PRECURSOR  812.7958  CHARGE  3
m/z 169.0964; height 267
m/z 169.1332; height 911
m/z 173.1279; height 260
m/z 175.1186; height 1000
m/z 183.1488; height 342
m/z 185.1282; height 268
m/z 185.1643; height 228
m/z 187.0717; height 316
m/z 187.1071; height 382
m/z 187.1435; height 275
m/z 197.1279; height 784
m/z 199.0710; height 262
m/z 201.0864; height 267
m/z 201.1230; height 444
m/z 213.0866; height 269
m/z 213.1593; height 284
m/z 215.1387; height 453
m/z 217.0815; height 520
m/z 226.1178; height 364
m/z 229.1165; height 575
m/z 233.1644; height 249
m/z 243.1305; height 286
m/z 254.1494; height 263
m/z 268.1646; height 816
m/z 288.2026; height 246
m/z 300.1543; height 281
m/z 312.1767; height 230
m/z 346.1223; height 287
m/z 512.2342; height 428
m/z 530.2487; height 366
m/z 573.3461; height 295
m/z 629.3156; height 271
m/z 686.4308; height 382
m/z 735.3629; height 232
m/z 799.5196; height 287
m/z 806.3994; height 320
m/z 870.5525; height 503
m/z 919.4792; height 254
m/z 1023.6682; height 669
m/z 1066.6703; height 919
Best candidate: IDAETLVVSEELAPVAILNK[Carbamyl]IR [uncertain]
Neutral mass: 2435.366 Da
Ions assigned:
m/z 169.0964; height 267; id n/a
m/z 169.1332; height 911; id n/a
m/z 173.1279; height 260; id n/a
m/z 175.1186; height 1000; id y1
m/z 183.1488; height 342; id n/a
m/z 185.1282; height 268; id n/a
m/z 185.1643; height 228; id n/a
m/z 187.0717; height 316; id n/a
m/z 187.1071; height 382; id n/a
m/z 187.1435; height 275; id n/a
m/z 197.1279; height 784; id n/a
m/z 199.0710; height 262; id n/a
m/z 201.0864; height 267; id n/a
m/z 201.1230; height 444; id a2
m/z 213.0866; height 269; id n/a
m/z 213.1593; height 284; id n/a
m/z 215.1387; height 453; id n/a
m/z 217.0815; height 520; id n/a
m/z 226.1178; height 364; id n/a
m/z 229.1165; height 575; id b2
m/z 233.1644; height 249; id n/a
m/z 243.1305; height 286; id n/a
m/z 254.1494; height 263; id n/a
m/z 268.1646; height 816; id APV internal
m/z 288.2026; height 246; id y2
m/z 300.1543; height 281; id b3
m/z 312.1767; height 230; id n/a
m/z 346.1223; height 287; id SEE internal
m/z 512.2342; height 428; id b5-18
m/z 530.2487; height 366; id b5
m/z 573.3461; height 295; id y4
m/z 629.3156; height 271; id n/a
m/z 686.4308; height 382; id y5
m/z 735.3629; height 232; id n/a
m/z 799.5196; height 287; id y6
m/z 806.3994; height 320; id n/a
m/z 870.5525; height 503; id y7
m/z 919.4792; height 254; id n/a
m/z 1023.6682; height 669; id n/a
m/z 1066.6703; height 919; id y9

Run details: Proteins were subjected to digestion with trypsin. The method of fragmentation was HCD.